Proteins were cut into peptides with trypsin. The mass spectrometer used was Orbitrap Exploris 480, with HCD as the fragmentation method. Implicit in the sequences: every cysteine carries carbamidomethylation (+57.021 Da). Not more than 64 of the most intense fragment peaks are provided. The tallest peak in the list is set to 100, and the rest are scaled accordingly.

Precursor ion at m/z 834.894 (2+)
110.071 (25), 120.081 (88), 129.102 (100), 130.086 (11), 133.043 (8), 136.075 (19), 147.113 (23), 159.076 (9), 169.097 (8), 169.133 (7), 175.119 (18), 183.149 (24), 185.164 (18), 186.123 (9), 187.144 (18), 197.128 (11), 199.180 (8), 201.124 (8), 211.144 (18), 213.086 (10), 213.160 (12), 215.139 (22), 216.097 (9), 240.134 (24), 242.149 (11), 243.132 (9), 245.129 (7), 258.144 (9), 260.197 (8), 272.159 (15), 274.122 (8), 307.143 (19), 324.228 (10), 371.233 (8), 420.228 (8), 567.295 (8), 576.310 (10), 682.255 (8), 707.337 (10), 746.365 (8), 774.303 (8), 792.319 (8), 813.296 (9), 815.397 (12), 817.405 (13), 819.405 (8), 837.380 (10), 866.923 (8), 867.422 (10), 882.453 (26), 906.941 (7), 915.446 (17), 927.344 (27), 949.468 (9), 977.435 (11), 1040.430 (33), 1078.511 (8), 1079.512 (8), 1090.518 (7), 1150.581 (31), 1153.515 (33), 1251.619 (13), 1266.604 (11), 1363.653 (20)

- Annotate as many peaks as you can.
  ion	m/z
y1 +R	175.119
y5	682.255
y6 +M	813.296
y7 +N	927.344
y8 +L	1040.430
y9 +L	1153.515
y10 +I	1266.604
y11 +P	1363.653
b2 +AS	159.076
internal PIL	324.228
immonium F	120.081
immonium C(cam)	133.043

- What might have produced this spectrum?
  ASFPILLNMMCSER
Confidence: 99%

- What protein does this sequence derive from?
  Inositol 1,4,5-trisphosphate-gated calcium channel ITPR2 (Itpr2, Q9Z329), residues 1350 to 1363.

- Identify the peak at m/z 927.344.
  m/z 927.344 is identified as y7, representing the last 7 residues (NMMCSER), charge 1+.